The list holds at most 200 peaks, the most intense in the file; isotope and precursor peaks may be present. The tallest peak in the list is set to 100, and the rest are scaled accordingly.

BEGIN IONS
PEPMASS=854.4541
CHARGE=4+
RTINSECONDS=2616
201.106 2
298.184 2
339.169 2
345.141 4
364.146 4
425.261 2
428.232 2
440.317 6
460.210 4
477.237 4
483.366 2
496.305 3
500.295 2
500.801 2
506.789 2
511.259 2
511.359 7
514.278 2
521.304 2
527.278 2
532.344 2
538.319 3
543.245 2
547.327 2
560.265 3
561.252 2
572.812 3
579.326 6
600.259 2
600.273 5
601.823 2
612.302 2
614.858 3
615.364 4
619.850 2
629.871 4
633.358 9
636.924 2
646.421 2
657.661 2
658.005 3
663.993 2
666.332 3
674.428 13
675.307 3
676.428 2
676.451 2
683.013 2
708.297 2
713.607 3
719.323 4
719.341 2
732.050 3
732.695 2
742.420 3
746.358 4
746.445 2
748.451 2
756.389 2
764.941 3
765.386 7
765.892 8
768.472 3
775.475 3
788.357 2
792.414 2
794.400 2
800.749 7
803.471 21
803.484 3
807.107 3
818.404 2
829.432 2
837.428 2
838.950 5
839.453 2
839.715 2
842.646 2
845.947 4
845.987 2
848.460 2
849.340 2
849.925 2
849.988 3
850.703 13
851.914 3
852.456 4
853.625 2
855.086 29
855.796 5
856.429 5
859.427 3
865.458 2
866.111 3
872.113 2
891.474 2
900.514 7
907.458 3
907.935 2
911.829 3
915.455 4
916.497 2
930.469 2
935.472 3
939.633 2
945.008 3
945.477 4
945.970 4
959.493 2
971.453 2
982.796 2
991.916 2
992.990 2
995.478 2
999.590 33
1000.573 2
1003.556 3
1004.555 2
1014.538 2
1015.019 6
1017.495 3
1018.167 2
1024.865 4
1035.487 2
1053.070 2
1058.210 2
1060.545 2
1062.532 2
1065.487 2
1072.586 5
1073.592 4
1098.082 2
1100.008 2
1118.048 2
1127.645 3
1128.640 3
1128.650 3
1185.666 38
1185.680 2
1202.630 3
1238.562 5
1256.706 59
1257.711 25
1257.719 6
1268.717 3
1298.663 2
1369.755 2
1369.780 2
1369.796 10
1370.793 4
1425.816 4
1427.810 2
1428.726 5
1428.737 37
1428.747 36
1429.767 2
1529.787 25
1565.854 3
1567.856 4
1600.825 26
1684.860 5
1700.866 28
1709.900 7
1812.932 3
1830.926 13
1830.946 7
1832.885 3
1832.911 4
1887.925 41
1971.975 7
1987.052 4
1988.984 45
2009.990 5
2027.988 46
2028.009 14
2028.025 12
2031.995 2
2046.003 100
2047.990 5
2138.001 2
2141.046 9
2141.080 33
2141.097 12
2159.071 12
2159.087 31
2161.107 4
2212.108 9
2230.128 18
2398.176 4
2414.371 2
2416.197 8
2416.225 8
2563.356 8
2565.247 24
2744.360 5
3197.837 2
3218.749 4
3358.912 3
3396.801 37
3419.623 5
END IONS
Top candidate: KVVIAYEPVWAIGTGETATPEQAQEIHAHIR - high
Share of listed intensity explained: 55%
Bonds covered: 21 of 30
Taxon: Chryseobacterium nematophagum
Observed mass: 3413.787 Da
Order not shown by the fragments: K1-I4, E16-T17, P20-E21, Q22-A23, Q24-E25, H29-R31
Fragment matches:
mz,ion
345.141,int(GTGE)
425.261,y3
428.232,int(WAIG)
440.317,b4
477.237,int(IAYE)
483.366,a5
496.305,y4
500.295,b9++
500.801,b9++ 13C
511.359,b5
601.823,y10++
619.850,b11-H2O++
633.358,y5
674.428,b6
746.445,y6
756.389,y13-H2O++
765.386,y13++
765.892,y13++ 13C
775.475,a7
792.414,y14-NH3++
803.471,b7
848.460,b16-H2O++
900.514,b8
907.458,y16-NH3++
935.472,y17-H2O++
999.590,b9
1003.556,y8
1004.555,y8 13C
1098.082,b21-H2O++
1185.666,b10
1202.630,y10
1256.706,b11
1257.711,b11 13C
1257.719,b11 13C
1369.796,b12
1370.793,b12 13C
1428.737,y12
1529.787,y13
1567.856,b15-NH3
1600.825,y14
1684.860,y15-NH3
1812.932,y16-H2O
1830.926,y16
1887.925,y17
1971.975,y18-NH3
1987.052,b19
1988.984,y18
2027.988,y19-H2O
2046.003,y19
2141.080,y20-H2O
2159.087,y20
2212.108,y21-H2O
2230.128,y21
2398.176,y22-H2O
2416.197,y22

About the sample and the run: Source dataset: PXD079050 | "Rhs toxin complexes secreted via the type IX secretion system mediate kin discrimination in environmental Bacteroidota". Organism: Chryseobacterium nematophagum. Sample conditions: material: culture supernatant (secreted proteins); genotype: wild type; time: overnight culture; extract: TCA precipitation. Digestion enzyme: trypsin. Instrument: timsTOF HT.